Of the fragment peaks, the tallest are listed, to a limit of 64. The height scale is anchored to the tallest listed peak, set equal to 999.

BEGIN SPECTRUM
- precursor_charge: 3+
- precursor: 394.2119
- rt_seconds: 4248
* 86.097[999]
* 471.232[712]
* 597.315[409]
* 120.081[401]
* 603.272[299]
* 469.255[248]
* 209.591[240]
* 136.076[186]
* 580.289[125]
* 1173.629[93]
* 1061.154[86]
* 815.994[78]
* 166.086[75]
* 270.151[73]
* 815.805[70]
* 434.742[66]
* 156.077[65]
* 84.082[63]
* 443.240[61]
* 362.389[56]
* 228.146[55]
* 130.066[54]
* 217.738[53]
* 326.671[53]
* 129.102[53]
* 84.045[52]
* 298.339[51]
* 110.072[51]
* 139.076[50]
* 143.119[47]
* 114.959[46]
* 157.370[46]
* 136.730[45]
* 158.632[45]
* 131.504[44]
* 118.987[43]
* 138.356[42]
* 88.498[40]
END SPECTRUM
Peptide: ARENIQRFF
Confidence in the match: 99%
Modified residues: none; Molecular formula: C53H81N17O14; Precursor mass error: -0.9 ppm; Protein's organism: Homo sapiens; Observed mass: 1179.614 Da; Order taken from the database: A1-R2, E3-N4
Peak assignments:
166.086 → y1
469.255 → y3
597.315 → y4
228.146 → b2
471.232 → b4
434.742 → b7(2+)
580.289 → y4-NH3
443.240 → a4
84.045 → immonium E-H2O
86.097 → immonium L/I
120.081 → immonium F

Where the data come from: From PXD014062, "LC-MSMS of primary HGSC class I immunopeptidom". Sample from Homo sapiens. Sample conditions: material: ovarian tumor tissue; clinical group: high-grade serous ovarian carcinoma; extract: MHC class I immunoprecipitated peptides (W6/32). The peptides went into the measurement without being digested by a protease. Run on Q Exactive HF.